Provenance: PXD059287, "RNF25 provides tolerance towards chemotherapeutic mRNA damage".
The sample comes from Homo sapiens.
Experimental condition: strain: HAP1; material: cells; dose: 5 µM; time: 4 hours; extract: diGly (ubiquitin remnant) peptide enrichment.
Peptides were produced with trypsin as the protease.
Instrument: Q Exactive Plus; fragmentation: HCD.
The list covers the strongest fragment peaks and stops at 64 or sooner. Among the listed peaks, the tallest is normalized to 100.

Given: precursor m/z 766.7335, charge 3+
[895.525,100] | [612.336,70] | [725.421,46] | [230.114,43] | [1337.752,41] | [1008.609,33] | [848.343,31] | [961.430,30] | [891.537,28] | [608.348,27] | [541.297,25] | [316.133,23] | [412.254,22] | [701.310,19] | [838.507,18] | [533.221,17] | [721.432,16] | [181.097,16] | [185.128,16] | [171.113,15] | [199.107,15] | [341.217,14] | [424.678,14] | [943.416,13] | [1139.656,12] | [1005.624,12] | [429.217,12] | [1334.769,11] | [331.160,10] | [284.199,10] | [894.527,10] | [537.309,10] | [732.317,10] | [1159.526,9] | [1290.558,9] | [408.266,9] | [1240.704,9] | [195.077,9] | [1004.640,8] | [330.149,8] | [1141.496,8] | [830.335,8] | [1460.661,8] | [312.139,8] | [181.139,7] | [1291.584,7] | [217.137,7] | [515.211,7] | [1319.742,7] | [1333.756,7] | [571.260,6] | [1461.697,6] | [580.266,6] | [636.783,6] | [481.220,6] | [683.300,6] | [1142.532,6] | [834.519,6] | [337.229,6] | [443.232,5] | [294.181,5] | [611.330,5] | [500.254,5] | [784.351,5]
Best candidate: TQTSDPAM(ox)LPTMIGLLAEAGVR(+10)
Conf.: near certain, 99%
Other possibilities: -
Modifications: oxidation on M8 and a heavy SILAC label on R22
Elemental formula: C91[13C]6H166N22[15N]4O33S2
Calculated mass: 2297.1635 Da
Share of listed intensity explained: 74%
Cleavages seen: 18 of 21
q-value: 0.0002
From protein: D-3-phosphoglycerate dehydrogenase (PHGDH, O43175)
Species: Homo sapiens
Matched peaks: 895.525 y9, 612.336 y6, 725.421 y7, 230.114 b2, 1337.752 y13, 1008.609 y10, 848.343 b8, 961.430 b9, 541.297 y5, 316.133 int. PAM(ox), 412.254 y4, 701.310 b7, 838.507 y8, 533.221 b5, 181.097 int. PT-H2O, 185.128 y1, 171.113 y3++, 199.107 int. PT, 341.217 y3, 943.416 b9-H2O, 1139.656 y11, 429.217 int. PAM(ox)L, 331.160 b3, 284.199 y2, 1159.526 b11, 1290.558 b12, 1240.704 y12, 330.149 int. PTM, 830.335 b8-H2O, 1460.661 b14, 312.139 int. PTM-H2O, 515.211 b5-H2O, 1319.742 y13-H2O, 683.300 b7-H2O, 443.232 int. LPTM, 500.254 int. PTMIG, 784.351 b8-CH4SO